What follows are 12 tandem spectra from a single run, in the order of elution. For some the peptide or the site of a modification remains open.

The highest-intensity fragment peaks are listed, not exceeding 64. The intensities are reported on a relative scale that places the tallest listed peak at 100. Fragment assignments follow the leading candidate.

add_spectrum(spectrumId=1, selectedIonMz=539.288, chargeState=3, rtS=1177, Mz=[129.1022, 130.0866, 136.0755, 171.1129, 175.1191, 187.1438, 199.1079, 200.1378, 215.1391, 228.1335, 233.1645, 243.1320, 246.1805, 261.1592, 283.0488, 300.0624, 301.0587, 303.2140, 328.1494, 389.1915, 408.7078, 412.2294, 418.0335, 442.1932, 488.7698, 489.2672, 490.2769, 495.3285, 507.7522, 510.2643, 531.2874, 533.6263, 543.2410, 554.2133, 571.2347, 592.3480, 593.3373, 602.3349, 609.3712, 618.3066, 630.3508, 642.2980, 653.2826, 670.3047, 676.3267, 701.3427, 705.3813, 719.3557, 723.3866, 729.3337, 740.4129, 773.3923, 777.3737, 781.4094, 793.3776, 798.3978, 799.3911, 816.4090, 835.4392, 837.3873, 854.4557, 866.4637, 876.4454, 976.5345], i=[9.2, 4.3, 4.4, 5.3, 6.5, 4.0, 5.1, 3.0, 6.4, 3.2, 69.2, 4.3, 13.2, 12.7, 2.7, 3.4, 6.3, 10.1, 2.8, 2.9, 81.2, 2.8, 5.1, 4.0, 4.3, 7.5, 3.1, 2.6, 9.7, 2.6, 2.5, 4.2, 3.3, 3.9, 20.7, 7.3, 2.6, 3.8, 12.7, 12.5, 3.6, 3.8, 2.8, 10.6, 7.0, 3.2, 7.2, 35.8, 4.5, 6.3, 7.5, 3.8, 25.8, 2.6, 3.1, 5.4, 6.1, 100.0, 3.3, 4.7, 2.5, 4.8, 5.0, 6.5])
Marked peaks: no assignments
Proposed peptides: none found

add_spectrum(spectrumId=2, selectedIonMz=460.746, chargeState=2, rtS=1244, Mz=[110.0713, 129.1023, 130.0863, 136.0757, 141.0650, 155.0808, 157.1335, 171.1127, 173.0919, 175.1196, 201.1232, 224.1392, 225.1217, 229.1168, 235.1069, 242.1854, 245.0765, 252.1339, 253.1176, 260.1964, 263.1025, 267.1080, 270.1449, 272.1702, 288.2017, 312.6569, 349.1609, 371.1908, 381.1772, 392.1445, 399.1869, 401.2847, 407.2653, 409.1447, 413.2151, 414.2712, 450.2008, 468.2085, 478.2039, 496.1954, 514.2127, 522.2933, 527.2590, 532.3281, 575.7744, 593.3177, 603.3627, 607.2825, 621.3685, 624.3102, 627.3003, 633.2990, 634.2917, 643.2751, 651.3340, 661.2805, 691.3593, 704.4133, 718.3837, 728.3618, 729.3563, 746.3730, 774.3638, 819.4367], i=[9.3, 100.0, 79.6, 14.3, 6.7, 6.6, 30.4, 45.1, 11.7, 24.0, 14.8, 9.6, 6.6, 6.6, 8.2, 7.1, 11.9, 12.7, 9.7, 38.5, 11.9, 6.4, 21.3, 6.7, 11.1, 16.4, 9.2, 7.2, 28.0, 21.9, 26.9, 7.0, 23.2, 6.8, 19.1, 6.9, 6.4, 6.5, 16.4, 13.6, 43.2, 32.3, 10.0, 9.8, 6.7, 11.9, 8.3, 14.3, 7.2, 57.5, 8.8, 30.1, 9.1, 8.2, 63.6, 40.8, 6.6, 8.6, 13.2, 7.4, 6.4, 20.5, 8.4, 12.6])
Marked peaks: no assignments
Proposed peptides: not identified

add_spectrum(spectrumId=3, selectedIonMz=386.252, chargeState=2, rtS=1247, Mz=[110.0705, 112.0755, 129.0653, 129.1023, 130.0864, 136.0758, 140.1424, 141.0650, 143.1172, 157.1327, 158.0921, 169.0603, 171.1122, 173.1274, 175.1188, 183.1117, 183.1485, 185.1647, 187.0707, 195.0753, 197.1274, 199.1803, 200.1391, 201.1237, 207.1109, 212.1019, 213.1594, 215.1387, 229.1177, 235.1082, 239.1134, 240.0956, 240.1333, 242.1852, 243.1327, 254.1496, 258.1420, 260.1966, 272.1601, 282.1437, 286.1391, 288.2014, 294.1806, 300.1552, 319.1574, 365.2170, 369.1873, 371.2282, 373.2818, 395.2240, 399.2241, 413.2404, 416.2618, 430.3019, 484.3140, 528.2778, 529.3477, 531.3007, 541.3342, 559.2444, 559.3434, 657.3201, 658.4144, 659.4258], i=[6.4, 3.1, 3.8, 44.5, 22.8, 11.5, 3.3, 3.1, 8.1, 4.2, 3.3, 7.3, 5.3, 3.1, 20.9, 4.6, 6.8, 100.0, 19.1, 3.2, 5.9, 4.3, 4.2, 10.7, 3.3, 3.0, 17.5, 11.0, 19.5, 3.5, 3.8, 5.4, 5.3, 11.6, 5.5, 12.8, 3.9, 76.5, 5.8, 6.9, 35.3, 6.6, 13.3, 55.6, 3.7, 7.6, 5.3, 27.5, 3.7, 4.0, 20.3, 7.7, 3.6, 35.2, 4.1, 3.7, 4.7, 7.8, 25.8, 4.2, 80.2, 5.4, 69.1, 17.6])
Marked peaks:
  260.1966 y2
  373.2818 y3
  430.3019 y4
  559.3434 y5
  658.4144 y6
  213.1594 b2
  399.2241 b4
  129.1023 y1-H2O
  130.0864 y1-NH3
  242.1852 y2-H2O
  541.3342 y5-H2O
  185.1647 a2
  371.2282 a4
  143.1172 internal-GI-CO
  169.0603 internal-EG-H2O
  171.1122 internal-GI
  187.0707 internal-EG
  201.1237 internal-VE-CO
  229.1177 internal-VE
  282.1437 internal-EGI-H2O
  286.1391 internal-VEG
  300.1552 internal-EGI
  413.2404 internal-EGIL
Proposed peptides: {"IVEGILK": "very likely, 85%"}

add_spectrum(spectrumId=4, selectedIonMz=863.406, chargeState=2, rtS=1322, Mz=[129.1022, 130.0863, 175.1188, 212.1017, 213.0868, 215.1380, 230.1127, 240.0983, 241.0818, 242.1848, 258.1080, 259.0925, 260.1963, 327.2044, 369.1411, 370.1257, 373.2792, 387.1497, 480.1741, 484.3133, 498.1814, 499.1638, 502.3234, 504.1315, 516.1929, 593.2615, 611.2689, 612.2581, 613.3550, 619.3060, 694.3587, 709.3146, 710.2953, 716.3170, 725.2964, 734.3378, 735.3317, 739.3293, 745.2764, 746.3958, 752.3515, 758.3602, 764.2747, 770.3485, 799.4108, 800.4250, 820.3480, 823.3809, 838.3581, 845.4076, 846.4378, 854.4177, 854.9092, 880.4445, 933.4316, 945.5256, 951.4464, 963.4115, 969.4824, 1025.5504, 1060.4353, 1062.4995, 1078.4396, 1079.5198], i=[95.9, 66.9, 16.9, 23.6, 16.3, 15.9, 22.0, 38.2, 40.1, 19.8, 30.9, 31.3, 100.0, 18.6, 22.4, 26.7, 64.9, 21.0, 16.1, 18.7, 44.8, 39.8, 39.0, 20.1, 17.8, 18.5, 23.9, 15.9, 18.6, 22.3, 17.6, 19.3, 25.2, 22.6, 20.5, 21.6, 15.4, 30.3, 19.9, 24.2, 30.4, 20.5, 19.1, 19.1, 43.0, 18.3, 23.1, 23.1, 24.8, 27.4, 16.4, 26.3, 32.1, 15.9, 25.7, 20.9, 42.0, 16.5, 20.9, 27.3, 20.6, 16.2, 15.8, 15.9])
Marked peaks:
  260.1963 y2
  373.2792 y3
  502.3234 y4
  770.3485 y6
  969.4824 y8
  258.1080 b2
  387.1497 b3
  516.1929 b4
  129.1022 y1-H2O
  130.0863 y1-NH3
  242.1848 y2-H2O
  484.3133 y4-H2O
  613.3550 y5-H2O
  1079.5198 y9-H2O
  240.0983 b2-H2O
  241.0818 b2-NH3
  369.1411 b3-H2O
  370.1257 b3-NH3
  498.1814 b4-H2O
  499.1638 b4-NH3
  611.2689 b5-H2O
  739.3293 b6-H2O
  725.2964 b12-NH3²⁺
  230.1127 a2
  259.0925 internal-EE
Proposed peptides: {"QEEELQAKDEELLK, carrying an aluminium ion in place of three protons (+23.958 Da) at an undetermined site": "very likely, 90%"}
Protein: Myosin-10 (Myh10, Q61879); Position in protein: 850-863; Species: Mus musculus

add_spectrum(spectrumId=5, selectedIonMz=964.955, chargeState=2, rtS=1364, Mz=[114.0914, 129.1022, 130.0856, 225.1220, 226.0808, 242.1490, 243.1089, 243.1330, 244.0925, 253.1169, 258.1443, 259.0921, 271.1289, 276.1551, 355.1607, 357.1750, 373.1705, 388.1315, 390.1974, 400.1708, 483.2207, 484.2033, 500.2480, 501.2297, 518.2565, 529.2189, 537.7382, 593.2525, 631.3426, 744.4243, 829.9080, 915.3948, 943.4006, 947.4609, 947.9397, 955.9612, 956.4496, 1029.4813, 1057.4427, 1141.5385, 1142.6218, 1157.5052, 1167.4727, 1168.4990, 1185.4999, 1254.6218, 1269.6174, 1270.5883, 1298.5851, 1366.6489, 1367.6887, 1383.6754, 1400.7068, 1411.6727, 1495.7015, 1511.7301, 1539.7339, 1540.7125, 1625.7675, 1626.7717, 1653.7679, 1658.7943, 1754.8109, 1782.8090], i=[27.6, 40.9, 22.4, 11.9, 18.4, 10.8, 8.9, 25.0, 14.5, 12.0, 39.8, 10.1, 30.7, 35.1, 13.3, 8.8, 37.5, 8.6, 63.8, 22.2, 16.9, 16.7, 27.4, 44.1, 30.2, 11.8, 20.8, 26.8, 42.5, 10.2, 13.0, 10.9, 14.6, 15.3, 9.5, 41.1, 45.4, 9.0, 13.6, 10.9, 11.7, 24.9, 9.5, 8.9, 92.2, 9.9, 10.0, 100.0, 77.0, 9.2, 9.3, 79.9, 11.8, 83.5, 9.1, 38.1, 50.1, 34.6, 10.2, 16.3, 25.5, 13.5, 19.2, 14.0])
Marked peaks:
  276.1551 y2
  390.1974 y3
  518.2565 y4
  631.3426 y5
  744.4243 y6
  1142.6218 y9
  1400.7068 y11
  1658.7943 y13
  829.9080 y13²⁺
  271.1289 b2
  400.1708 b3
  529.2189 b4
  943.4006 b7
  1057.4427 b8
  1185.4999 b9
  593.2525 b9²⁺
  1298.5851 b10
  1411.6727 b11
  1539.7339 b12
  1653.7679 b13
  1782.8090 b14
  129.1022 y1-H2O
  130.0856 y1-NH3
  258.1443 y2-H2O
  373.1705 y3-NH3
  500.2480 y4-H2O
  501.2297 y4-NH3
  1383.6754 y11-NH3
  1511.7301 y12-H2O
  253.1169 b2-H2O
  114.0914 a1
  243.1330 a2
  1157.5052 a9
  1270.5883 a10
  1625.7675 a13
  1754.8109 a14
  955.9612 parent-H2O²⁺
  956.4496 parent-NH3²⁺
  226.0808 internal-NE-H2O
  242.1490 internal-QI
  243.1089 internal-NQ
  244.0925 internal-NE
  259.0921 internal-EE
  388.1315 internal-EEE
  1626.7717 a13 13C
Proposed peptides: {"[Acetyl]-VEEEEERNQILQNEK": "likely, 75%"}

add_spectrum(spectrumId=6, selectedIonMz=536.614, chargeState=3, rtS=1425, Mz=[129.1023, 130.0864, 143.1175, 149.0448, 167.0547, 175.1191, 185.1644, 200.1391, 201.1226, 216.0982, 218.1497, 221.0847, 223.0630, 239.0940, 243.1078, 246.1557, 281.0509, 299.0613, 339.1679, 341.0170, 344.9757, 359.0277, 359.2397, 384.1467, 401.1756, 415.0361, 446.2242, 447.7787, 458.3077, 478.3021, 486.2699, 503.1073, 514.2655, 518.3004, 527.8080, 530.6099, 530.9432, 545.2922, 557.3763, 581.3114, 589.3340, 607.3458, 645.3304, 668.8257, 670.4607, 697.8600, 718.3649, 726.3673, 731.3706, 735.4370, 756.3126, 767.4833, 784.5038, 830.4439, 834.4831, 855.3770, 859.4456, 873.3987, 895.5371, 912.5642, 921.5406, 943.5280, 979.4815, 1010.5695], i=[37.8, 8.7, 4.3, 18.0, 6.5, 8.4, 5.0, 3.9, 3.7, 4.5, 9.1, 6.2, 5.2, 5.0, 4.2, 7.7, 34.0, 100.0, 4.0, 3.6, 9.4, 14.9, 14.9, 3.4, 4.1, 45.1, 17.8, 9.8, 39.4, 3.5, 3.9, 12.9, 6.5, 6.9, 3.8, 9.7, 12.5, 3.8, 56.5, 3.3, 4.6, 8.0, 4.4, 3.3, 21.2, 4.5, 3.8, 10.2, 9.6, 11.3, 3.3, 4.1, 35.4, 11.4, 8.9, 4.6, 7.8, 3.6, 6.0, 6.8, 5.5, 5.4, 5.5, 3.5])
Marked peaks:
  218.1497 y2
  478.3021 y4
  607.3458 y5
  735.4370 y6
  921.5406 y8
  697.8600 y12²⁺
  726.3673 y13²⁺
  873.3987 b8
  731.3706 b13²⁺
  130.0864 y1-NH3
  200.1391 y2-H2O
  201.1226 y2-NH3
  589.3340 y5-H2O
  581.3114 y10-NH3²⁺
  756.3126 b7-H2O
  855.3770 b8-H2O
  129.1023 a1
  530.6099 parent-H2O³⁺
  530.9432 parent-NH3³⁺
  518.3004 internal-KEFL
Proposed peptides: {"[Formyl]-KGSEQESVKEFLAK": "toss-up, 45%", "K[Formyl]GSEQESVKEFLAK": "toss-up, 40%"}
The fragments leave the site open.

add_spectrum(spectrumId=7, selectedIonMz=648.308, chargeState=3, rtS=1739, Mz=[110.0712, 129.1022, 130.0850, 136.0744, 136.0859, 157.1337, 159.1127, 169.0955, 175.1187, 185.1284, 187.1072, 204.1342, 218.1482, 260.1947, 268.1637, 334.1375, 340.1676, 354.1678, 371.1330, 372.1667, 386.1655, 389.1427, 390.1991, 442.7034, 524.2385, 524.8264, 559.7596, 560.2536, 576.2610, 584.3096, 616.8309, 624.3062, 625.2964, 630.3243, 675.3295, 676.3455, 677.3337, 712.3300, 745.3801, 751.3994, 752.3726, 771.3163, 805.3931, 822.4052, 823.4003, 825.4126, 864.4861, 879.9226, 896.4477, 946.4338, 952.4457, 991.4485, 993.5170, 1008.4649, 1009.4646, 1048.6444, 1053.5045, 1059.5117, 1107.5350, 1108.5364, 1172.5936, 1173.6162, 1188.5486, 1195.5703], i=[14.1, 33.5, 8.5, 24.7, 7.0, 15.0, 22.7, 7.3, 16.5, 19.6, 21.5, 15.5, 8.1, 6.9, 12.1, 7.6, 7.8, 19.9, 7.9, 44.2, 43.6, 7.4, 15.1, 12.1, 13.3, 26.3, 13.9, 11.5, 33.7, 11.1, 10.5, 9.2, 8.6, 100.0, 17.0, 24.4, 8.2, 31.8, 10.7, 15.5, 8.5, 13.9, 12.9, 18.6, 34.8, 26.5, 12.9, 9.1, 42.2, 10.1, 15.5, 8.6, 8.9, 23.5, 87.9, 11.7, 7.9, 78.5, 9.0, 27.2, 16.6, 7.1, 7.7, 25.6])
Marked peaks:
  175.1187 y1
  625.2964 y5
  712.3300 y6
  825.4126 y7
  896.4477 y8
  1059.5117 y9
  1172.5936 y10
  752.3726 y13²⁺
  771.3163 b6
  386.1655 b6²⁺
  442.7034 b7²⁺
  524.2385 b8²⁺
  559.7596 b9²⁺
  136.0859 a1
  110.0712 imm. H
  136.0744 imm. Y
Proposed peptides: {"[Delta:H(2)C(2)]-HEM[Oxidation]PPHIYAISESAYR": "likely, 75%"}

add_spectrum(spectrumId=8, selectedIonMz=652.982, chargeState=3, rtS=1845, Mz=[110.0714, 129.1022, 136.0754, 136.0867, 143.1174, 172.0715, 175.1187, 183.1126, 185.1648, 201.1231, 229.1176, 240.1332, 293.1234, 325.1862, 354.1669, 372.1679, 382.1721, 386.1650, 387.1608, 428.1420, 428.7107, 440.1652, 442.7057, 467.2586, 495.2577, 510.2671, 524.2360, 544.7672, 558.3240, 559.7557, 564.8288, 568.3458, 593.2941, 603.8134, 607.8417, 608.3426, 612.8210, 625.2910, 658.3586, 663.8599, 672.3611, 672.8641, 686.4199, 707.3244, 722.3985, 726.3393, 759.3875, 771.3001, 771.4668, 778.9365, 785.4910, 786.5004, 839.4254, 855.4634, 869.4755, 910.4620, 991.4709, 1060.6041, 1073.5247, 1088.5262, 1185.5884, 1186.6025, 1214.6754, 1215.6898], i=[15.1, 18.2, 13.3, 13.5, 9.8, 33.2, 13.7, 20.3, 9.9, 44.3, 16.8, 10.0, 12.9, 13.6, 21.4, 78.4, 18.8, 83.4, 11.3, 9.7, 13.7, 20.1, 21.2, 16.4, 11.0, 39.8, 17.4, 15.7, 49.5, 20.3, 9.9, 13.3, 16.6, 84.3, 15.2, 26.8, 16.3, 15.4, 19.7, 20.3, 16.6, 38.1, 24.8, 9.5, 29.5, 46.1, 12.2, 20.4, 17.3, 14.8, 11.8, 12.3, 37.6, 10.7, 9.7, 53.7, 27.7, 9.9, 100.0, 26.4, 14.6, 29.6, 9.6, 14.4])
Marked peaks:
  175.1187 y1
  510.2671 y4
  625.2910 y5
  726.3393 y6
  839.4254 y7
  910.4620 y8
  1073.5247 y9
  1186.6025 y10
  759.3875 y13²⁺
  293.1234 b2
  386.1650 b6²⁺
  442.7057 b7²⁺
  524.2360 b8²⁺
  559.7557 b9²⁺
  707.3244 b6-CH4SO
  136.0867 a1
  110.0714 imm. H
  136.0754 imm. Y
Proposed peptides: {"[Delta:H(2)C(2)]-HEM[Oxidation]PPHIYAITDTAYR": "toss-up, 60%"}

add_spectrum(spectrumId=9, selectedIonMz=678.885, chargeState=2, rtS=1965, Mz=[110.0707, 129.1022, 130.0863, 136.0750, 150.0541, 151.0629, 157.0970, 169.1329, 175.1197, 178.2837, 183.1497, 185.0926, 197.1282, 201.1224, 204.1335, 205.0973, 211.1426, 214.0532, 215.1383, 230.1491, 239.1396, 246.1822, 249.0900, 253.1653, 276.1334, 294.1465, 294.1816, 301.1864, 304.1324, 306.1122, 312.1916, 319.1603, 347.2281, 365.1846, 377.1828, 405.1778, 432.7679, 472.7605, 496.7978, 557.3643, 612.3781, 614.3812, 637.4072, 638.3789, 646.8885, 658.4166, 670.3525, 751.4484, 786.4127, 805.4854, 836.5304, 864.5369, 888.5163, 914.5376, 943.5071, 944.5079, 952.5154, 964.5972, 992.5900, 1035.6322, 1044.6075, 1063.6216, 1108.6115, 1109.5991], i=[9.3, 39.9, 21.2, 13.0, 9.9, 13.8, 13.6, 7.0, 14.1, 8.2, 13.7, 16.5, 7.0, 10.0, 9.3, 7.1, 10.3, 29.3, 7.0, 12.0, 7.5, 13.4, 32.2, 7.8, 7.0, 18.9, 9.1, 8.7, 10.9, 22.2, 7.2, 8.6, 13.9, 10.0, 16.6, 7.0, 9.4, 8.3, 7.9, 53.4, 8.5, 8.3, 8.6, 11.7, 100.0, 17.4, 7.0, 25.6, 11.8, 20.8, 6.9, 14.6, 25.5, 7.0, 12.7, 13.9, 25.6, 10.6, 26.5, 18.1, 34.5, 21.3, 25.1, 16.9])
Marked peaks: no assignments
Proposed peptides: no confident match

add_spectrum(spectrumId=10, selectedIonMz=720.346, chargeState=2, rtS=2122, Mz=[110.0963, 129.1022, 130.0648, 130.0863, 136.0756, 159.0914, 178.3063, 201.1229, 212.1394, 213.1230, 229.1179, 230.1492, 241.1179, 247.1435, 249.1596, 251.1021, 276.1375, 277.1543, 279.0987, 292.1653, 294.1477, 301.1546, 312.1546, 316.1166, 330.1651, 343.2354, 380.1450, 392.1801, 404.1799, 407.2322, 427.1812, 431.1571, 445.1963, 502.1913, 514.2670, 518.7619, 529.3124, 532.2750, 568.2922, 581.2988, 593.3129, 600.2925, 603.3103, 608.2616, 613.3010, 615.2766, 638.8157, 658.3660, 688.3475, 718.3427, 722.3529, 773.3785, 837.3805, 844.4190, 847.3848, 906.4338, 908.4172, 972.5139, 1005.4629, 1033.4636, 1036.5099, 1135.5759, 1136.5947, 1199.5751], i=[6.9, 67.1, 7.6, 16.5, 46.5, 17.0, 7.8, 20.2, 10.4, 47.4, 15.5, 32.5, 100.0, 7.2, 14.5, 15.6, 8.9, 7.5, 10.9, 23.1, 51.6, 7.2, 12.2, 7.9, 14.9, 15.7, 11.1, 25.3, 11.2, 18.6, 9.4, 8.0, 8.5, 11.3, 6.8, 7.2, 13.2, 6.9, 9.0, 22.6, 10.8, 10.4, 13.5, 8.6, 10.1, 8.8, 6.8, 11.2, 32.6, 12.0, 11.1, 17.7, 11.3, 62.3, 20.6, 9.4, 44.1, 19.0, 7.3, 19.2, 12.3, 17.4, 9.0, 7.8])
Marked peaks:
  294.1477 y2
  407.2322 y3
  593.3129 y4
  722.3529 y5
  837.3805 y6
  908.4172 y7
  1036.5099 y8
  518.7619 y8²⁺
  1199.5751 y9
  600.2925 y9²⁺
  241.1179 b2
  404.1799 b3
  532.2750 b4
  603.3103 b5
  718.3427 b6
  847.3848 b7
  1033.4636 b8
  129.1022 y1-H2O
  130.0863 y1-NH3
  230.1492 y2-CH4SO
  276.1375 y2-H2O
  343.2354 y3-CH4SO
  529.3124 y4-CH4SO
  773.3785 y6-CH4SO
  844.4190 y7-CH4SO
  972.5139 y8-CH4SO
  1135.5759 y9-CH4SO
  568.2922 y9-CH4SO²⁺
  514.2670 b4-H2O
  213.1230 a2
  1005.4629 a8
  688.3475 parent-CH4SO²⁺
  251.1021 internal-DY-CO
  279.0987 internal-DY
  292.1653 internal-YK
  431.1571 internal-DEW
  502.1913 internal-ADEW
  136.0756 imm. Y
  159.0914 imm. W
Proposed peptides: {"[Delta:H(2)C(2)]-VDYKADEWLM[Oxidation]K": "very likely, 85%"}

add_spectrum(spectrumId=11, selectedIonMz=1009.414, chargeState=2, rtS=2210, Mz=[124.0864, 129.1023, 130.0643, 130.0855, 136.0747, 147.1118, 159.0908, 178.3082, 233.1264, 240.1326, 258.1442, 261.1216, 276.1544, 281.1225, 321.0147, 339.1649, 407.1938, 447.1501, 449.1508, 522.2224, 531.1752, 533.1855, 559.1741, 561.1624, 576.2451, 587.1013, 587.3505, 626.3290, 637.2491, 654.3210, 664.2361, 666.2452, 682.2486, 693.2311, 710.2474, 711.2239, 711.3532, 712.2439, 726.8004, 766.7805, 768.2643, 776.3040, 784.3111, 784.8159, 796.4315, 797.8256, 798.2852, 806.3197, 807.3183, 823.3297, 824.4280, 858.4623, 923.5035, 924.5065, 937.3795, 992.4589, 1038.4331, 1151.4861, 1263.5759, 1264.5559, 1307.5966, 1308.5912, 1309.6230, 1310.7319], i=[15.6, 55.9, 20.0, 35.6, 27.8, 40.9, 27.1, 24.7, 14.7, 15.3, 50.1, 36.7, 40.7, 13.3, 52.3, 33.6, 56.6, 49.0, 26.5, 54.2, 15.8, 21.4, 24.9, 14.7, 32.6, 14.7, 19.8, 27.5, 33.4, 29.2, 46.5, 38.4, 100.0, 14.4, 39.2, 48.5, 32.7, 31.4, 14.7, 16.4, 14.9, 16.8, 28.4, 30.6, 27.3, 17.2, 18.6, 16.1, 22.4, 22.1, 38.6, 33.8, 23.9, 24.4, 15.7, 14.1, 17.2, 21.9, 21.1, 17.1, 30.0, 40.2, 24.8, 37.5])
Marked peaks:
  449.1508 b4
  693.2311 b6
  806.3197 b7
  1307.5966 y12-NH3
  807.3183 b7 13C
  1308.5912 y12-NH3 13C
Proposed peptides: {"MADMEDLFGSEAESEAER isolated at M+1": "long shot, 30%"}

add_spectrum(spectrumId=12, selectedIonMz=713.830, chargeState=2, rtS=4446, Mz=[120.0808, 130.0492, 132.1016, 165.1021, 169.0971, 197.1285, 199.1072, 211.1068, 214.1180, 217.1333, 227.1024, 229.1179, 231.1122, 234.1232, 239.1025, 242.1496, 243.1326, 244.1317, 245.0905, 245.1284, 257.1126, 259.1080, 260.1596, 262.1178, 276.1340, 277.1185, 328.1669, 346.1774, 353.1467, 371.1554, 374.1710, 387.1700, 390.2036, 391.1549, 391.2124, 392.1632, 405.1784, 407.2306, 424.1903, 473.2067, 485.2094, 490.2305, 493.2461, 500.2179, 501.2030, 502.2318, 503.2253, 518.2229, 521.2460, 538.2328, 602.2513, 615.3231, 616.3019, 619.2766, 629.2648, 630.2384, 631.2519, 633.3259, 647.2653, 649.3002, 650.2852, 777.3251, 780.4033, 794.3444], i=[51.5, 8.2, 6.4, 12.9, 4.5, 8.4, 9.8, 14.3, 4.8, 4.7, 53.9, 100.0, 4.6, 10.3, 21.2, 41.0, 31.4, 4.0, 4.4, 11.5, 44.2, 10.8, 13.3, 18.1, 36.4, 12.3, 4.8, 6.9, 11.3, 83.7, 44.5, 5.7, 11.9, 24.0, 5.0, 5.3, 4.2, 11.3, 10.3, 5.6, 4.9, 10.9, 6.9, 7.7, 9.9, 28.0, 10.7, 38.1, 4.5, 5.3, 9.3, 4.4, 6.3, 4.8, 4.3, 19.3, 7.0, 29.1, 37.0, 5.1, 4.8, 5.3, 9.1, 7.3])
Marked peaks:
  132.1016 y1
  260.1596 y2
  407.2306 y3
  633.3259 y5
  257.1126 b2
  371.1554 b3
  518.2229 b4
  647.2653 b5
  242.1496 y2-H2O
  243.1326 y2-NH3
  390.2036 y3-NH3
  616.3019 y5-NH3
  239.1025 b2-H2O
  353.1467 b3-H2O
  500.2179 b4-H2O
  630.2384 b5-NH3
  130.0492 a1
  229.1179 a2
  490.2305 a4
  199.1072 internal-PE-CO
  214.1180 internal-VN
  217.1333 internal-FP-CO
  227.1024 internal-PE
  234.1232 internal-NF-CO
  245.1284 internal-FP
  259.1080 internal-FE-H2O
  262.1178 internal-NF
  276.1340 internal-FQ
  277.1185 internal-FE
  374.1710 internal-EFP
  405.1784 internal-EFQ
  502.2318 internal-PEFQ
  120.0808 imm. F
Proposed peptides: {"[Acetyl]-DVNFEFPEFQL": "likely, 80%"}

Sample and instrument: The origin of the sample is Mus musculus. Proteolytic enzyme: trypsin. The peptide ions were fragmented by HCD; the mass spectrometer was Orbitrap Fusion Lumos.